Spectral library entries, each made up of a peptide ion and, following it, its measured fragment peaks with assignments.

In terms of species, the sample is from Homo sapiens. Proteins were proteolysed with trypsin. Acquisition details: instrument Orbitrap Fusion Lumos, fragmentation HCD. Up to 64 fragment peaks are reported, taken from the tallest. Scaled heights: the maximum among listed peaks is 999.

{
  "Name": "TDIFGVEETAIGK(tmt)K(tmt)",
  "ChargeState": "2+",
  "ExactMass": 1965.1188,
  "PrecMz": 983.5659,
  "moz": [110.0711, 113.5893, 116.5720, 120.0805, 134.9376, 152.6114, 156.0764, 178.3277, 182.0565, 217.0810, 225.0974, 230.1699, 330.1682, 376.2744, 433.2095, 534.2551, 538.3685, 550.8461, 633.4307, 745.9581, 790.5536, 818.9893, 819.4883, 876.0374, 893.0195, 893.5107, 903.6547, 905.9938, 906.5040, 974.6807, 1075.7217, 1119.9062, 1204.7511, 1205.7698, 1333.8126, 1490.8906],
  "h": [207, 92, 120, 152, 118, 112, 227, 999, 240, 361, 265, 815, 277, 260, 186, 200, 223, 242, 179, 221, 692, 320, 550, 324, 330, 408, 268, 418, 971, 330, 351, 178, 245, 183, 617, 351],
  "annotation": ["", "", "", "immonium F", "", "", "", "", "", "b2", "", "intact tag", "b3", "y1", "int. DIFG", "b5", "", "", "", "", "y3", "y11^2+", "y11^2+ isotope", "", "", "", "y4", "", "", "y5", "y6", "", "y7", "", "y8", ""]
}
Estimated confidence: high

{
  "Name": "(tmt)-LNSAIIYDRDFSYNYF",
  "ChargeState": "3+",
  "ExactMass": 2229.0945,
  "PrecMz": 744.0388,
  "moz": [119.0485, 120.0802, 136.0751, 143.1174, 166.0855, 171.1129, 175.1183, 178.3288, 185.0916, 213.0862, 217.1334, 223.1068, 230.1695, 233.0916, 245.1281, 250.1184, 278.1142, 286.1409, 315.2607, 329.1495, 332.1605, 343.2535, 457.2991, 544.3317, 587.3706, 601.3798, 615.3663, 628.4149, 647.8731, 657.9187, 693.4371, 695.8793, 696.3808, 728.4481, 750.9494, 755.4160, 755.9199, 757.4554, 769.4097, 783.3398, 798.9362, 803.9257, 804.4263, 807.4938, 812.9295, 813.4272, 841.5312, 851.0088, 880.4641, 880.9648, 885.9537, 894.4637, 894.9601, 924.5414, 937.4862, 937.9863, 938.4746, 942.9722, 951.4832, 951.9828, 973.0729, 1019.5101, 1061.4333, 1119.6200],
  "h": [89, 477, 999, 211, 140, 55, 122, 260, 55, 47, 155, 58, 271, 43, 77, 106, 51, 54, 52, 75, 55, 104, 69, 141, 81, 118, 409, 79, 42, 104, 339, 140, 142, 286, 274, 47, 79, 45, 67, 42, 109, 123, 143, 199, 147, 190, 99, 406, 172, 300, 54, 137, 210, 162, 100, 240, 46, 68, 348, 742, 222, 111, 54, 58],
  "annotation": ["", "immonium F", "immonium Y", "", "y1", "", "", "", "", "", "", "", "intact tag", "", "", "", "", "", "a1", "y2", "", "b1", "b2", "b3", "a4", "", "b4", "", "", "", "", "b10^2+", "b10^2+ isotope", "b5", "", "", "", "", "b11^2+", "", "", "b12-H2O^2+", "b12-NH3^2+", "", "b12^2+", "b12^2+ isotope", "b6", "", "", "", "b13-NH3^2+", "b13^2+", "b13^2+ isotope", "", "", "", "", "b14-NH3^2+", "b14^2+", "b14^2+ isotope", "", "", "", "b8"]
}
Estimated confidence: high